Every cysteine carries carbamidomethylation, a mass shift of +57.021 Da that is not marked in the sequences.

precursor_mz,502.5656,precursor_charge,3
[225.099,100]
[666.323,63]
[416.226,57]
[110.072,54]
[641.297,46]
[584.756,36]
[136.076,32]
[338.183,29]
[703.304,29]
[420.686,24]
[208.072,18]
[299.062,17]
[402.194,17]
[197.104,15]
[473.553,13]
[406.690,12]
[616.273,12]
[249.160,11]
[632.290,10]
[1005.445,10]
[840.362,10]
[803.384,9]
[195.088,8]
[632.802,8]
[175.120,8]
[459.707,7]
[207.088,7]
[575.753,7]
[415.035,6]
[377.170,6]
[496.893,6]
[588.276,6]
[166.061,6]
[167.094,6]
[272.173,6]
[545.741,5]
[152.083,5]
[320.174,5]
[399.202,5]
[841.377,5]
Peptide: SHLYSDHYSPSGR - 99%
Modified residues: none | Intensity explained: 82% | Bond coverage: 9 of 12 | Protein: Transmembrane protease serine 12 (TMPRSS12, Q86WS5) | Protein's organism: Homo sapiens | Precursor neutral mass: 1504.675 Da | Order not shown by the fragments: Y8-S9, P10-G12
Annotated peaks:
ion	m/z
imm. H	110.07
imm. Y	136.08
y1+	175.12
a2+	197.10
b2-H2O+	207.09
b2+	225.10
b3-H2O+	320.17
b3+	338.18
y4-NH3+	399.20
y7++	402.19
y4+	416.23
b7++	420.69
y8++	459.71
y12+++	473.55
prec-NH3+++	496.89
y10-H2O++	575.75
y10++	584.76
b5+	588.28
y11-H2O++	632.29
y11++	641.30
y6+	666.32
b6+	703.30
y7+	803.38
b7+	840.36
y9+	1005.45

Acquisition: This sample is of Homo sapiens origin. The data were collected using HCD fragmentation.